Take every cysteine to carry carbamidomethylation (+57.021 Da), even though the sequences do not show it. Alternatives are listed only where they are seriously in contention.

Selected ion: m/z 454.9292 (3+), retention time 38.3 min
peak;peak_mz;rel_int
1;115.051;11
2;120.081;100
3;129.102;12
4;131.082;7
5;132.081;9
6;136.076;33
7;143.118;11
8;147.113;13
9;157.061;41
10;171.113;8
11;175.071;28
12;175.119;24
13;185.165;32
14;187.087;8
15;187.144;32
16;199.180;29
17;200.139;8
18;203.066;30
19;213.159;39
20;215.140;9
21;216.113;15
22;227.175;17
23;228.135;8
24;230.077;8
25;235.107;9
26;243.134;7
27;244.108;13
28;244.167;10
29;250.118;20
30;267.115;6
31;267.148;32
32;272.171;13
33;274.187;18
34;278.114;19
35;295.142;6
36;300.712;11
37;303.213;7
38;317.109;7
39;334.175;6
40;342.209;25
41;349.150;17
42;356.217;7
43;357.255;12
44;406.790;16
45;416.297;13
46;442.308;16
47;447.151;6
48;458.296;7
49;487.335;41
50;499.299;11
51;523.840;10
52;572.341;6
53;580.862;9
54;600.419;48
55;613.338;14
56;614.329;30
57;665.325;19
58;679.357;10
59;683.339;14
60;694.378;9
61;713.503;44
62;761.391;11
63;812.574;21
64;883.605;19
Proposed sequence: SDNYAVIIALKR, 0.99
Modifications: none
Formula: C61H103N17O18
Calculated mass: 1361.7667 Da
Error: -0.7 ppm
Backbone bonds with an ion: 10 of 11
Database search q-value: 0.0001
Measured neutral mass: 1361.766 Da
Peaks accounted for: 175.12 y1; 303.21 y2; 416.30 y3; 487.34 y4; 600.42 y5; 300.71 y5(2+); 713.50 y6; 357.26 y6(2+); 812.57 y7; 406.79 y7(2+); 883.61 y8; 442.31 y8(2+); 523.84 y9(2+); 580.86 y10(2+); 203.07 b2; 317.11 b3; 200.14 y3-NH3(2+); 175.07 a2; 334.18 internal YAV; 349.15 internal NYA; 136.08 immonium Y

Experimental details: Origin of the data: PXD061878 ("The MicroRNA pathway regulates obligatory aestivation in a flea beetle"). Sample species: Psylliodes chrysocephalus. Sample details: material: whole body, adult females (pool of 4). Digestion of the proteins employed trypsin. The instrument in this experiment was Q Exactive; ions were fragmented by HCD.